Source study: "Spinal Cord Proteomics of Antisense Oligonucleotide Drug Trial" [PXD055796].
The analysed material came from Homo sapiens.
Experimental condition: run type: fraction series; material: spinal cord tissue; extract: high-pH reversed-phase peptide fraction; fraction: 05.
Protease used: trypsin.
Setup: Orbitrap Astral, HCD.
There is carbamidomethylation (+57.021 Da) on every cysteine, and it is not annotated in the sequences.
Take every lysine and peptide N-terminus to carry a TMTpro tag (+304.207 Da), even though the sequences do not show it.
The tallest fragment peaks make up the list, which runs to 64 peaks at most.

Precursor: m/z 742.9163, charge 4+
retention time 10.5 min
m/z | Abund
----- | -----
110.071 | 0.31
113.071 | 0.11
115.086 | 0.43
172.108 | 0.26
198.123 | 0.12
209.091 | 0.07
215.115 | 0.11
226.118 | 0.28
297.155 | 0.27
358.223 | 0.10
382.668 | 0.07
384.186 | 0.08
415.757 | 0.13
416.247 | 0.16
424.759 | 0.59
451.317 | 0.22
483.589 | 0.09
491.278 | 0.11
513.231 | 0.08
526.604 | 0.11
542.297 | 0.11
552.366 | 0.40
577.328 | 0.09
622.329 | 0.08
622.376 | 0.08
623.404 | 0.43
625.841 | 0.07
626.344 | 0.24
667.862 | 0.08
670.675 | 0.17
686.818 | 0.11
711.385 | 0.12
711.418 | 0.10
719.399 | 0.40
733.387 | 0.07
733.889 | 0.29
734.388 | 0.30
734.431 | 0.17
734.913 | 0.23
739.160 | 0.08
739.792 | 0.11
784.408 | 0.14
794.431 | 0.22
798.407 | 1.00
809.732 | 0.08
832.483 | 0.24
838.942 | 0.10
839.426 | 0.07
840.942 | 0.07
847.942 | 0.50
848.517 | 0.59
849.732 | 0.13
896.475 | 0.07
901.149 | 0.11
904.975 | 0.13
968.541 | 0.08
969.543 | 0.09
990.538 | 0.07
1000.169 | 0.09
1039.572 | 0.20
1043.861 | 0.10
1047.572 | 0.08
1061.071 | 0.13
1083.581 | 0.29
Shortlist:
1. WIDIHNPATNEVIGR[Deamidated]VPQATK | 99%
Formula: C121[13C]14H216N32[15N]4O38
Intensity explained: 65%
Backbone bonds with an ion: 12 of 20
Protein: Methylmalonate-semialdehyde/malonate-semialdehyde dehydrogenase [acylating], mitochondrial (ALDH6A1, Q02252)
Residues: 56-76
Taxon: Homo sapiens
Fragment matches: y1 451.317, y2 552.366, y3 623.404, y5 848.517, y5++ 424.759, b3 719.399, b4 832.483, b5 969.543, b6 1083.581, b6++ 542.297, b8++ 626.344, b10++ 733.889, b11++ 798.407, b12++ 847.942, b16++ 1061.071, y4-NH3 734.431, y5-H2O++ 415.757, y5-NH3++ 416.247, b9-H2O++ 667.862, b12-H2O++ 838.942, b12-NH3++ 839.426, int. PQ-CO 198.123, int. GR[Deamidated] 215.115, int. PQ 226.118, int. PQA 297.155, int. NPAT 384.186, int. PATNE 513.231, imm(H) 110.071, b10++ M+1 734.388